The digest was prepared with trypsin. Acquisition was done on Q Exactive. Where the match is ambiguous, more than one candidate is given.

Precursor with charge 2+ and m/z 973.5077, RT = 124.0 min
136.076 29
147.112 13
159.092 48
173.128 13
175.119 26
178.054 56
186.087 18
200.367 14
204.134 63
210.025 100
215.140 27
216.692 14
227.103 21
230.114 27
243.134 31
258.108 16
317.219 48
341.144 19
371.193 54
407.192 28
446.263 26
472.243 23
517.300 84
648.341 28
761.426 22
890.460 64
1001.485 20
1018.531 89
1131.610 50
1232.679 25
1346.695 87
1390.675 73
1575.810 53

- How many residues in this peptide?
  Residue count: 17.

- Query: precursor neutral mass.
  1945.001 Da; that is (m/z − 1.00728) times 2.

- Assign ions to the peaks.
  147.112: y1 +K | 204.134: y2 +G | 317.219: y3 +L | 446.263: y4 +E | 517.300: y5 +A | 648.341: y6 +M | 761.426: y7 +L | 890.460: y8 +E | 1018.531: y9 +Q | 1131.610: y10 +I | 1346.695: y12 +NT | 1575.810: y14 +TQ | 243.134: b2 +LE | 371.193: b3 +Q | 472.243: b4 +T | 215.140: a2 | 230.114: internal QT | 258.108: internal EQ

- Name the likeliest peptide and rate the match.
  LEQTQNTIQELMAELGK (confidence 90%)

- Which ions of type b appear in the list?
  b2, b3 and b4.

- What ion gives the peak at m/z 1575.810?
  Peak m/z 1575.810 -> y14: the last 14 residues (TQNTIQELMAELGK), charge 1+.

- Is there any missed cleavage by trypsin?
  No missed sites.